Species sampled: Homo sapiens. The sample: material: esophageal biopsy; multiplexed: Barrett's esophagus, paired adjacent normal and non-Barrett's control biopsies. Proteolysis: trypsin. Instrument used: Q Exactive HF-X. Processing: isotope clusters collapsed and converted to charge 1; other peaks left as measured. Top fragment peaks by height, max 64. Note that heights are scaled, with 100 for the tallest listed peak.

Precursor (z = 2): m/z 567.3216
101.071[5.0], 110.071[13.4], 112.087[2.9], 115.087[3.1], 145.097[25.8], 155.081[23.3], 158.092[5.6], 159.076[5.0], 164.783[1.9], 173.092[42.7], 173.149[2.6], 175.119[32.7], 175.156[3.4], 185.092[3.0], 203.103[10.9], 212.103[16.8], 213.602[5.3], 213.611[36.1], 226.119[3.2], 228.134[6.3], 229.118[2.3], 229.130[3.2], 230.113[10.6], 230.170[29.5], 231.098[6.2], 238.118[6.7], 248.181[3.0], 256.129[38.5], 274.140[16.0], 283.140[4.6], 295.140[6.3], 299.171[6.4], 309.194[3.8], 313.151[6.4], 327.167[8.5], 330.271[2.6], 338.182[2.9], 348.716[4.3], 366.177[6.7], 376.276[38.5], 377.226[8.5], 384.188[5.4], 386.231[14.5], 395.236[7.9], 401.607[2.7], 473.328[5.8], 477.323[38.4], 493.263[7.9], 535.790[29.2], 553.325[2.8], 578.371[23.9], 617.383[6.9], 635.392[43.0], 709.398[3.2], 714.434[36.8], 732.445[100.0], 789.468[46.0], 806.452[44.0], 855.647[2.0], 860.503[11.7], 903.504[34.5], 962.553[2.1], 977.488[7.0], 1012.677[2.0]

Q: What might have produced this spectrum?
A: TATAGPGTTK[TMT6plex]
Estimated confidence: 99%
Other candidates: -

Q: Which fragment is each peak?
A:
y1: 376.276
y2: 477.323
y3: 578.371
y4: 635.392
y5: 732.445
y6: 789.468
y6^2: 395.236
y7: 860.503
b2: 173.092
b3: 274.140
y4-H2O: 617.383
y5-H2O: 714.434
y6-H2O^2: 386.231
b2-H2O: 155.081
b3-H2O: 256.129
b4-H2O: 327.167
b5-H2O: 384.188
a2: 145.097
internal-GT: 159.076
internal-TT-H2O: 185.092
internal-TT: 203.103
internal-GPG: 212.103
internal-AGP: 226.119
internal-TAG: 230.113
internal-AGPG: 283.140
internal-GPGT: 313.151
whole tag: 230.170

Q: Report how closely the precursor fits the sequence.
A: Error in ppm: -0.4 (calculated m/z 567.3218).

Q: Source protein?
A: Microtubule-associated protein 1B (MAP1B, P46821), residues 2334 to 2343.

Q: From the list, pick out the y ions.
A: y1, y2, y3, y4, y5, y6 and y7.